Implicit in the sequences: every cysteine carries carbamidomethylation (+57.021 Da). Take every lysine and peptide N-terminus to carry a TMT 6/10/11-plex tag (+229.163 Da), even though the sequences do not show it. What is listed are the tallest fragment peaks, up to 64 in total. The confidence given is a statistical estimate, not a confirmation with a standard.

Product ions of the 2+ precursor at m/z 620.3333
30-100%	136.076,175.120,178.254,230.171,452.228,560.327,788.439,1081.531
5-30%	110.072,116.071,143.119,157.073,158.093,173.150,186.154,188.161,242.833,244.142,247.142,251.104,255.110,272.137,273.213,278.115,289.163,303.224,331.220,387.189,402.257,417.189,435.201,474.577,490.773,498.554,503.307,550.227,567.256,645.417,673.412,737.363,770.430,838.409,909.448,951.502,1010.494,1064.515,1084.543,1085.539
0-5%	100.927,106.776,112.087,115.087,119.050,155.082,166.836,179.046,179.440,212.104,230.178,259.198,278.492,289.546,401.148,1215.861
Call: TATGIDYNR (very high, 99%)
Chemical formula: C50[13C]4H87N14[15N]O18
Monoisotopic mass: 1238.6458 Da
Error: +5.0 ppm
Cleavages seen: 8 of 8
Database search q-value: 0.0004
Protein match: DNA repair protein RadA (radA, B8G1T4)
Species: Desulfitobacterium hafniense
Observed mass: 1238.652 Da
Order not fixed by the main ion series: none
Matched peaks:
| m/z | ion |
|---|---|
| 112.087 | imm(R-NH3) |
| 136.076 | imm(Y) |
| 158.093 | y1-NH3 |
| 175.120 | y1 |
| 230.171 | cleaved tag |
| 272.137 | y2-NH3 |
| 278.115 | internal YN |
| 289.163 | y2 |
| 303.224 | a1 |
| 331.220 | b1 |
| 387.189 | internal TGID |
| 402.257 | b2 |
| 435.201 | y3-NH3 |
| 452.228 | y3 |
| 503.307 | b3 |
| 550.227 | y4-NH3 |
| 560.327 | b4 |
| 567.256 | y4 |
| 645.417 | a5 |
| 673.412 | b5 |
| 737.363 | y6 |
| 770.430 | b6-H2O |
| 788.439 | b6 |
| 838.409 | y7 |
| 909.448 | y8 |
| 951.502 | b7 |

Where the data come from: Material from Desulfitobacterium hafniense DCB-2 was analysed. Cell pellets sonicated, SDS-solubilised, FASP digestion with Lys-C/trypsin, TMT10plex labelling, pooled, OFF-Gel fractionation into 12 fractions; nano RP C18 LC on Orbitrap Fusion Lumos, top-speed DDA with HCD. Experimental condition: strain: DCB-2; material: cells; extract: OFF-Gel peptide fraction; fraction: 04. Enzyme: trypsin. MS instrument: Orbitrap Fusion Lumos | fragmentation: HCD.